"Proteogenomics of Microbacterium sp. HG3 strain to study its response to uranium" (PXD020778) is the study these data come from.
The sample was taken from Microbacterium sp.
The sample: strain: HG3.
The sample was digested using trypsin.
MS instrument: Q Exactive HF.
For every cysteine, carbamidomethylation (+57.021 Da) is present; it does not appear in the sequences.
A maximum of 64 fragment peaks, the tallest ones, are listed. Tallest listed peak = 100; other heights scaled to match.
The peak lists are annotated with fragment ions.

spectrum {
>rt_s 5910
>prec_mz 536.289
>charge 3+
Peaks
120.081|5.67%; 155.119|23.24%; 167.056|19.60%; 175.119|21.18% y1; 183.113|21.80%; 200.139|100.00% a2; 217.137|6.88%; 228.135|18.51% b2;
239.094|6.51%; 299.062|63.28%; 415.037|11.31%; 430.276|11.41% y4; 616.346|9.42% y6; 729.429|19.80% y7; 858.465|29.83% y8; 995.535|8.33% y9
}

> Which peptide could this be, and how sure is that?
NIAEIAHEIADLAAR
Est. probability: 99%
Other contenders: n/a

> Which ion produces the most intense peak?
What appears at m/z 200.139 is a2, namely the first 2 residues (NI), charge 1+, minus CO.

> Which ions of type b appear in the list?
b2.